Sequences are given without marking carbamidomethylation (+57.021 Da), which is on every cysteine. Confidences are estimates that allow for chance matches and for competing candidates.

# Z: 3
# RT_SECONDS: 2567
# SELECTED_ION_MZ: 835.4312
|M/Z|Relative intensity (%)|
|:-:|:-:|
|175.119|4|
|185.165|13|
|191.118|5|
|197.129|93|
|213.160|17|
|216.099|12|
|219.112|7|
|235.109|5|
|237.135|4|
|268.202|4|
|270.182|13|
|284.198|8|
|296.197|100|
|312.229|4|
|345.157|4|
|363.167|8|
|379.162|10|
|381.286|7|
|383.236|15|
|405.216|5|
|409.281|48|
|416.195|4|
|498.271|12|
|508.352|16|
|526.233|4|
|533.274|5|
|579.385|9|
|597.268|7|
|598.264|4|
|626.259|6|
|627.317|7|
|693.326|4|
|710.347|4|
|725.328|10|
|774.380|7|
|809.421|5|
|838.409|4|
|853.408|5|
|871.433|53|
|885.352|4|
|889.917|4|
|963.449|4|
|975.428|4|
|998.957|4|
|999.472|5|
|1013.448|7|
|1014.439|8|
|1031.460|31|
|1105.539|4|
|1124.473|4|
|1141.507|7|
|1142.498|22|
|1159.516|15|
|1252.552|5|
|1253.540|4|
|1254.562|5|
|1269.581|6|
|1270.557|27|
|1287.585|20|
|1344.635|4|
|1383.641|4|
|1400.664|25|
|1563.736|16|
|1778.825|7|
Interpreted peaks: y3 +HVK = 383.236, y4 +D = 498.271, y5 +E = 627.317, y6 +F = 774.380, y7 +P = 871.433, y8 +C = 1031.460, y9 +Q = 1159.516, y10 +Q = 1287.585, y11 +L = 1400.664, y12 +Y = 1563.736, y14 +SQ = 1778.825, y14^2+ = 889.917, y15^2+ +F = 963.449, y16^2+ +A = 998.957, b2 +(+26)-GL = 197.129, b3 +V = 296.197, b4 +L = 409.281, b5 +V = 508.352, b6 +A = 579.385, y8-18 = 1013.448, y8-17 = 1014.439, y9-18 = 1141.507, y9-17 = 1142.498, y10-18 = 1269.581, y10-17 = 1270.557, y11-17 = 1383.641, a3 = 268.202, a4 = 381.286, LV-28 internal = 185.165, AF-28 internal = 191.118, LV internal = 213.160, SQ internal = 216.099, AF internal = 219.112, FS internal = 235.109, HV internal = 237.135, LVA internal = 284.198, VLV internal = 312.229, FSQ-18 internal = 345.157, FSQ internal = 363.167, SQY internal = 379.162, QYL internal = 405.216, FSQY internal = 526.233, QYLQ internal = 533.274, PFEDH internal = 626.259, PFEDHV internal = 725.328
Suggested sequence: (+26)-GLVLVAFSQYLQQCPFEDHVK (prob. 90%)
Modified residues: an acetaldehyde adduct on the N-terminus
Theoretical neutral mass: 2503.2570 Da
Precursor error: +5.9 ppm
Matched intensity: 88%
Bond coverage: 16 of 20
From protein: Albumin (ALB, A0A384C9B0)
Residues: 45-65
Residues whose order the peaks leave open: G1-L2, S8-Q9, H19-K21

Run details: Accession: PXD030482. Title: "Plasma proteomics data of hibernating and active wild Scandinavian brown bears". The specimen is from Ursus arctos arctos. Conditions of this sample: material: blood plasma (EDTA); extract: 50K MWCO filter permeate. The protein sample was treated with trypsin for digestion. Spectra were recorded on Q Exactive HF using HCD fragmentation.